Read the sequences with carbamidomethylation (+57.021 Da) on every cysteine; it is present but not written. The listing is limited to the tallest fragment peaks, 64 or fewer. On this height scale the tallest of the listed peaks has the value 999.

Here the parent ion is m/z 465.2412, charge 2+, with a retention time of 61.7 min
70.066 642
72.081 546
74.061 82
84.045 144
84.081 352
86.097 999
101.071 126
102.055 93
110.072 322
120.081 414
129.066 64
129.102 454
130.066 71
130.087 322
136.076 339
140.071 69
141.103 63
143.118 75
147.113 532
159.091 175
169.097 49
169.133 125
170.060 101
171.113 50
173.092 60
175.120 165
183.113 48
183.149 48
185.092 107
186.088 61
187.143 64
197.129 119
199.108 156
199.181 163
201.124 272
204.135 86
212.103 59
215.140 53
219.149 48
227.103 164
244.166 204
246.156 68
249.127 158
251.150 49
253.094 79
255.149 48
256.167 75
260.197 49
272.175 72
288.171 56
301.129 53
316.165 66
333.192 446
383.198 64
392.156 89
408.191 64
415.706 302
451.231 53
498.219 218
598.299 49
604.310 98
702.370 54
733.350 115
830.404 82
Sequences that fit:
#1 VPEGVDWK, probability 0.99
Molecular formula: C43H64N10O13; Matched intensity: 46%; Protein's organism: Caenorhabditis elegans; Measured neutral mass: 928.468 Da; Residues whose order the peaks leave open: G4-D6
What each peak is:
m/z 70.066: immonium P
m/z 72.081: immonium V
m/z 84.045: immonium E-H2O
m/z 84.081: immonium K-NH3
m/z 102.055: immonium E
m/z 129.102: y1-H2O
m/z 130.087: y1-NH3
m/z 147.113: y1
m/z 159.091: immonium W
m/z 169.133: a2
m/z 197.129: b2
m/z 316.165: y2-NH3
m/z 333.192: y2
m/z 415.706: y7++
m/z 498.219: internal PEGVD
m/z 604.310: y5
m/z 733.350: y6
m/z 830.404: y7

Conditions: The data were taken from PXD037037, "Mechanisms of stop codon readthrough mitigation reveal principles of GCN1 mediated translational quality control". The study's record names Caenorhabditis elegans and Homo sapiens. Protease: trypsin. Acquisition details: instrument Q Exactive HF, fragmentation HCD.